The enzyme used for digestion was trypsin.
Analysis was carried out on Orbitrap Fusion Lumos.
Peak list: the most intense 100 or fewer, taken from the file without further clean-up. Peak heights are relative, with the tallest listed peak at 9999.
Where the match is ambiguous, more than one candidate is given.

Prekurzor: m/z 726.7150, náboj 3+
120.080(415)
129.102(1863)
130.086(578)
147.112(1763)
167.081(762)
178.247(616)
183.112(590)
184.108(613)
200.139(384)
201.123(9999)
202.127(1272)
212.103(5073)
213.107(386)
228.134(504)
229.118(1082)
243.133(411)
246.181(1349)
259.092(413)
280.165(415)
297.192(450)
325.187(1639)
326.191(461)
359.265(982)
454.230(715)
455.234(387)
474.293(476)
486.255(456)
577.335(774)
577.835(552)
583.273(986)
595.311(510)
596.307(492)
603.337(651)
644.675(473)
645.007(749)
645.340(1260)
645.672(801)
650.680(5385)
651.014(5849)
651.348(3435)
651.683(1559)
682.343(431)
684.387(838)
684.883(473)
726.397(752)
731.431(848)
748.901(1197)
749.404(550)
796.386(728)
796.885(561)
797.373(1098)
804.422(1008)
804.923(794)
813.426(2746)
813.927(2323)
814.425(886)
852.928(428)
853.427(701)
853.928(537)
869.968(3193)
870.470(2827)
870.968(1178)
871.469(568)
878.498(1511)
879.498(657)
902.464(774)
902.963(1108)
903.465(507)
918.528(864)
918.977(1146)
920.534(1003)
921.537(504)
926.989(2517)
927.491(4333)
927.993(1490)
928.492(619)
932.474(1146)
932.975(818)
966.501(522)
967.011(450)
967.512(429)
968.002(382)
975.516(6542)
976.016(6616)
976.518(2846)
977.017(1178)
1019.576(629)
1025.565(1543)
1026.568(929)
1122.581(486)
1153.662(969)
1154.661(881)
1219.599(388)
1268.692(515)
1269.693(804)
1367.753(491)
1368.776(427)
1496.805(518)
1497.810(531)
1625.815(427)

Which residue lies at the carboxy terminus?
Lysine, K.

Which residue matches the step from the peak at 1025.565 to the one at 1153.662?
Measured gap 128.097 versus residue mass 128.095: a match to lysine (K).

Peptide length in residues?
18 amino acid residues.

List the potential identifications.
DLPNIEEVDKFFKEDIVK (confidence 99%)

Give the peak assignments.
F immonium 120.080; y(1)-H2O+ 129.102; y(1)-NH3+ 130.086; y(1)+ 147.112; PN-CO internal 184.108; NI-CO internal 200.139; a(2)+ 201.123; a(2)+ 13C 202.127; PN internal 212.103; PN internal 13C 213.107; NI internal 228.134; b(2)+ 229.118; IE internal 243.133; y(2)+ 246.181; EE internal 259.092; LPN internal 325.187; LPN internal 13C 326.191; y(3)+ 359.265; PNIE internal 454.230; PNIE internal 13C 455.234; y(4)+ 474.293; KEDI internal 486.255; y(9)++ 577.335; y(9)++ 13C 577.835; PNIEE internal 583.273; y(5)+ 603.337; y(16)+++ 650.680; y(16)+++ 13C 651.014; y(16)+++ 13C2 651.348; y(16)+++ 13C3 651.683; b(6)+ 682.343; y(11)++ 684.387; y(11)++ 13C 684.883; y(6)+ 731.431; y(12)++ 748.901; y(12)++ 13C 749.404; y(13)-H2O++ 804.422; y(13)-H2O++ 13C 804.923; y(13)++ 813.426; y(13)++ 13C 813.927; y(13)++ 13C2 814.425; b(14)++ 852.928; b(14)++ 13C 853.427; b(14)++ 13C2 853.928; y(14)++ 869.968; y(14)++ 13C 870.470; y(14)++ 13C2 870.968; y(14)++ 13C3 871.469; y(7)+ 878.498; y(7)+ 13C 879.498; y(15)++ 926.989; y(15)++ 13C 927.491; y(15)++ 13C2 927.993; y(15)++ 13C3 928.492; y(16)-H2O++ 966.501; y(16)-H2O++ 13C 967.011; y(16)-H2O++ 13C2 967.512; y(16)++ 975.516; y(16)++ 13C 976.016; y(16)++ 13C2 976.518; y(16)++ 13C3 977.017; y(8)+ 1025.565; y(8)+ 13C 1026.568; y(9)+ 1153.662; y(9)+ 13C 1154.661; y(10)+ 1268.692; y(11)+ 1367.753; y(12)+ 1496.805; y(12)+ 13C 1497.810